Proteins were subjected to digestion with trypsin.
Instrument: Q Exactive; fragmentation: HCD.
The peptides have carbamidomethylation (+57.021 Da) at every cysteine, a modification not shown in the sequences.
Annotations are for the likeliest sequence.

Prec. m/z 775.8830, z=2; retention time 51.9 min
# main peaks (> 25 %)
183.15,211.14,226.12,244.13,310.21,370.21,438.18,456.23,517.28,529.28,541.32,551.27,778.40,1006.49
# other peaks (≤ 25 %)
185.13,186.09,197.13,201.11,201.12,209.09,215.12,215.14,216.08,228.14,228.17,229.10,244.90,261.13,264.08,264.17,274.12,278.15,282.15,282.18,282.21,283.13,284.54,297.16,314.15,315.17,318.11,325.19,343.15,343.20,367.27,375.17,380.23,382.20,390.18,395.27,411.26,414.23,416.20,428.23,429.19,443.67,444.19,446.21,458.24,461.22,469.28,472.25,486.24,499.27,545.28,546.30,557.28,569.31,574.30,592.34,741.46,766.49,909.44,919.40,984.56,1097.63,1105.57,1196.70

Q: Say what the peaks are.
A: 226.12 = b2-H2O, 228.14 = int GGL, 244.13 = b2, 261.13 = y2-NH3, 278.15 = y2, 297.16 = b3-H2O, 315.17 = b3, 318.11 = int DAM, 343.15 = int PMGG, 438.18 = y3, 446.21 = b4, 456.23 = int PMGGL, 517.28 = a5, 545.28 = b5, 551.27 = y4, 569.31 = int PMGGLL, 778.40 = y7, 909.44 = y8, 1006.49 = y9, 1105.57 = y10

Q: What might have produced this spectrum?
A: KDAMVPMGGLLCMK (confidence 99%)

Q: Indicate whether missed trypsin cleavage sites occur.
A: Uncut after K1; total 1.